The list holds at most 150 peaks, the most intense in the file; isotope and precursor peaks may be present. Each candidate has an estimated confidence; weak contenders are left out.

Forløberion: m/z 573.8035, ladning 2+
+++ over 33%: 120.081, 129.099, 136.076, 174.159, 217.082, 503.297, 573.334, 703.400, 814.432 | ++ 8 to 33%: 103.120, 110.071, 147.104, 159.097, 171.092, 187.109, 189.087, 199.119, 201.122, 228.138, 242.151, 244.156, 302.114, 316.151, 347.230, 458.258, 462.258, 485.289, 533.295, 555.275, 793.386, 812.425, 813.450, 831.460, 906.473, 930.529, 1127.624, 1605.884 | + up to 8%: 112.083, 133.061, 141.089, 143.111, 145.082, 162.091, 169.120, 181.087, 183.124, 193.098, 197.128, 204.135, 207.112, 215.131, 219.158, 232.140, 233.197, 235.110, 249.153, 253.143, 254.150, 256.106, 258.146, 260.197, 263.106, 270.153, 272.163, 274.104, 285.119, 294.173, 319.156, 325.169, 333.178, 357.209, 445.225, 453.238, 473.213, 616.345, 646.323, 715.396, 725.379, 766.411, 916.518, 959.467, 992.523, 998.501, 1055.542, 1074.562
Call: TDVQGIADSLK [very strong, 99%]
Monoisotopic mass: 1145.5928 Da; Mass error: -0.3 ppm; Explained intensity: 25%; Observed mass: 1145.592 Da
Ion assignments: 189.087 a2+, 217.082 b2+, 242.151 int GIA, 258.146 y5-H2O++, 260.197 y2+, 274.104 int ADS, 316.151 b3+, 347.230 y3+, 445.225 y4-NH3+, 462.258 y4+, 533.295 y5+, 703.400 y7+, 813.450 y8-H2O+, 814.432 y8-NH3+, 831.460 y8+, 930.529 y9+

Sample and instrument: Protein cleavage by trypsin.